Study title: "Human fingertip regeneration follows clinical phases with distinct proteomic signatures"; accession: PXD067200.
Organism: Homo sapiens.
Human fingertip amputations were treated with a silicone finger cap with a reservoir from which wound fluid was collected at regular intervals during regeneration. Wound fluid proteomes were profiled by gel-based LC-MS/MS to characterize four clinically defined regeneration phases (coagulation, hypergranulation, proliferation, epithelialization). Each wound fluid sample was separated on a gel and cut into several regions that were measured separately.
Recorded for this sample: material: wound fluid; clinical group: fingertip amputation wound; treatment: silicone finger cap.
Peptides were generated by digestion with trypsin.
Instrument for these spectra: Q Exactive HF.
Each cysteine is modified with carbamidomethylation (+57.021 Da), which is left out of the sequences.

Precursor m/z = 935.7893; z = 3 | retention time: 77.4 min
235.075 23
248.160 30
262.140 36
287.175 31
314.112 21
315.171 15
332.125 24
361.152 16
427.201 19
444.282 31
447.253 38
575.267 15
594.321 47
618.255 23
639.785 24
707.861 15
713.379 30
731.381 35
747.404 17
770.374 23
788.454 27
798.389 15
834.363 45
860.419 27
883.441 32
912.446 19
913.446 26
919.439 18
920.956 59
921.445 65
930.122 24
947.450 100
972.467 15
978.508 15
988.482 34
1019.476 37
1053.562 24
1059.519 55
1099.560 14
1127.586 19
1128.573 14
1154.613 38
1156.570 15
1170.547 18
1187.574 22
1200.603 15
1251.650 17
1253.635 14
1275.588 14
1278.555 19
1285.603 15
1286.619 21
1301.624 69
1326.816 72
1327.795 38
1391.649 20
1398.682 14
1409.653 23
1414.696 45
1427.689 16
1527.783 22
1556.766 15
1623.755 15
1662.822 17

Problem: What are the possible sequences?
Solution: SM(ox)GGKEDLIW(ox)ELLNQAQEHFGKDK, very likely

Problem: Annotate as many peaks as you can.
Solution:
* 235.075 = b2
* 262.140 = y2
* 314.112 = W(ox)E-H2O internal
* 332.125 = W(ox)E internal
* 447.253 = y4
* 575.267 = b10^2
* 594.321 = y5
* 639.785 = b11^2
* 707.861 = y12^2
* 713.379 = y6-H2O
* 731.381 = y6
* 834.363 = b8
* 860.419 = y7
* 920.956 = y15-H2O^2
* 921.445 = y15-NH3^2
* 930.122 = precursor-NH3^3
* 947.450 = b9
* 988.482 = y8
* 1059.519 = y9
* 1156.570 = y19-NH3^2
* 1170.547 = y10-NH3
* 1187.574 = y10
* 1278.555 = b11
* 1301.624 = y11
* 1391.649 = b12
* 1414.696 = y12
* 1527.783 = y13

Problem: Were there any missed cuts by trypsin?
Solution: The enzyme failed to cut after K5 and K22, giving a count of 2.

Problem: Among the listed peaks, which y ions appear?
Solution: y2, y4, y5, y6, y7, y8, y9, y10, y11, y12 and y13.